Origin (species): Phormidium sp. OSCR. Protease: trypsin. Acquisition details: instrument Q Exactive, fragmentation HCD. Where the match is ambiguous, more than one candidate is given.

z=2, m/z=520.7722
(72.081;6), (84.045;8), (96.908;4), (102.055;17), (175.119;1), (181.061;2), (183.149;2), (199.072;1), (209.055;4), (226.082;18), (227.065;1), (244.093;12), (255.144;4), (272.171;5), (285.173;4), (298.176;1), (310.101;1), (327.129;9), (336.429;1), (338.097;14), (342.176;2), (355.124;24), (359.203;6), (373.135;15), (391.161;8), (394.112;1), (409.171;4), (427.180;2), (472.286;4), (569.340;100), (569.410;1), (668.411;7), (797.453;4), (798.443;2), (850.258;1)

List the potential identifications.
DNEIPISPR - 99%

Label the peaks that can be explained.
| m/z | ion |
|---|---|
| 84.045 | imm E-H2O |
| 102.055 | imm E |
| 175.119 | y1 |
| 226.082 | internal-NE-H2O |
| 244.093 | internal-NE |
| 255.144 | y2-NH3 |
| 272.171 | y2 |
| 285.173 | y5^2+ |
| 298.176 | internal-PIS |
| 342.176 | y3-NH3 |
| 359.203 | y3 |
| 472.286 | y4 |
| 569.340 | y5 |